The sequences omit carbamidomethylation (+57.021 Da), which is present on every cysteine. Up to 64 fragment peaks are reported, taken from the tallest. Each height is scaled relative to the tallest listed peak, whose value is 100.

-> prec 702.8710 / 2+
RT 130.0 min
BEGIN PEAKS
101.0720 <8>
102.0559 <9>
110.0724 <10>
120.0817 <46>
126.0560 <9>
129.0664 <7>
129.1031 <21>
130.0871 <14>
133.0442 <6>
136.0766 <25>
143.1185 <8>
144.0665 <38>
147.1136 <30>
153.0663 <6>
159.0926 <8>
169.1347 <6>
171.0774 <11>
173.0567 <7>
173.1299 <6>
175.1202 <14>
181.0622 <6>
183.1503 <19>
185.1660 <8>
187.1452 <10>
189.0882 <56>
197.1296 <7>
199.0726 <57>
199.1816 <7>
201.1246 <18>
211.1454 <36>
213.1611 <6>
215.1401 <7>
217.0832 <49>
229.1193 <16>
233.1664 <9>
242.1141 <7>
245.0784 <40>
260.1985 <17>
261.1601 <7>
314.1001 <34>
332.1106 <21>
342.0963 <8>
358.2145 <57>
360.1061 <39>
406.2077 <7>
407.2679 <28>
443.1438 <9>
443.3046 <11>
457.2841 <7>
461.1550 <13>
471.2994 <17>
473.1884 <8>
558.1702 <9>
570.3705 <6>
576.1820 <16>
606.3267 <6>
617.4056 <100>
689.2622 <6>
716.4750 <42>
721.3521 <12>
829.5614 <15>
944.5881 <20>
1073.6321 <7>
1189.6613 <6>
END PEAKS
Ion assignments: y1 147.1136 | y2 260.1985 | y3 407.2679 | y5 617.4056 | y6 716.4750 | y7 829.5614 | y8 944.5881 | y9 1073.6321 | b2 217.0832 | b3 332.1106 | b4 461.1550 | b5 576.1820 | b6 689.2622 | y1-H2O 129.1031 | y1-NH3 130.0871 | b2-H2O 199.0726 | b3-H2O 314.1001 | b4-H2O 443.1438 | b5-H2O 558.1702 | a2 189.0882 | int. VP-CO 169.1347 | int. PL-CO 183.1503 | int. IV-CO 185.1660 | int. VP 197.1296 | int. DI-CO 201.1246 | int. PL 211.1454 | int. IV 213.1611 | int. DI 229.1193 | int. LF-CO 233.1664 | int. DE 245.0784 | int. LF 261.1601 | int. DED-H2O 342.0963 | int. PLF 358.2145 | int. DED 360.1061 | int. VPLF 457.2841 | int. PLFI 471.2994 | int. DEDI 473.1884 | imm. E 102.0559 | imm. F 120.0817
Matches: {"DTDEDIVPLFIK": "very high"}
Formula: C64H101N13O22 | Precursor mass error: +6.4 ppm | Explained intensity: 79% | Bond coverage: 9 of 11 | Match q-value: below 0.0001 | Protein: PhoD-like phosphatase domain-containing protein (CAALFM_C504950CA, A0A1D8PP33) | Neutral mass: 1403.727 Da

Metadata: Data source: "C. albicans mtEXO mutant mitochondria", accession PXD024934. Organism: Candida albicans. Experimental condition: material: isolated mitochondria; extract: FASP trypsin digest. The protease here was trypsin. Recorded with HCD fragmentation (instrument: LTQ Orbitrap Elite).